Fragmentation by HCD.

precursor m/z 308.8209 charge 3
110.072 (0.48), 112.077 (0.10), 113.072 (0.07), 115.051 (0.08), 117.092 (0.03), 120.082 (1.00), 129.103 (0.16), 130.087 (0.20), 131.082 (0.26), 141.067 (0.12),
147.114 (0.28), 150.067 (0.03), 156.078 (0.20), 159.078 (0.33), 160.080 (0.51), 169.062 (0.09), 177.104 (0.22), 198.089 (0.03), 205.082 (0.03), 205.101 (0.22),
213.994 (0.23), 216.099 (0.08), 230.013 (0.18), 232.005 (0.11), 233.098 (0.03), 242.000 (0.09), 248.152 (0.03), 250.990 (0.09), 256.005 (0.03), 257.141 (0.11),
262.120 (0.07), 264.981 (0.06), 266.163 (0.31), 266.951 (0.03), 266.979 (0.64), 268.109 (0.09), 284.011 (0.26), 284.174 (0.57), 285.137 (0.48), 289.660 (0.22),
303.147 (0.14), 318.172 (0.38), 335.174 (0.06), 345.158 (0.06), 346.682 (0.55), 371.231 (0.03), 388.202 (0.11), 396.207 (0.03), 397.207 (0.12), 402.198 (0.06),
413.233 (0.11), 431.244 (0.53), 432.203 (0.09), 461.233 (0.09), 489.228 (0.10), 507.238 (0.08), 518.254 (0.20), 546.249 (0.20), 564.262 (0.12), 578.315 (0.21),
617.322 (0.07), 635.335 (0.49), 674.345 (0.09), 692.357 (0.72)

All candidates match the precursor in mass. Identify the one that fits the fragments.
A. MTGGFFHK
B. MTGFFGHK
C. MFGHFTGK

A - MTGGFFHK.

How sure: secure, 99%
Peak identities: 110.072 immonium H, 115.051 int(GG), 120.082 immonium F, 129.103 y1-H2O, 130.087 y1-NH3, 131.082 int(TG-CO), 141.067 int(TG-H2O), 147.114 y1, 159.078 int(TG), 198.089 int(TGG-H2O), 205.101 a2, 216.099 int(TGG), 233.098 b2, 257.141 int(FH-CO), 262.120 int(GGF), 266.163 y2-H2O, 284.174 y2, 285.137 int(FH), 289.660 y4^2+, 303.147 parent-NH3^3+, 318.172 y5^2+, 346.682 y6^2+, 388.202 y7-H2O^2+, 397.207 y7^2+, 413.233 y3-H2O, 431.244 y3, 432.203 int(FFH), 489.228 int(GFFH), 578.315 y4, 635.335 y5, 692.357 y6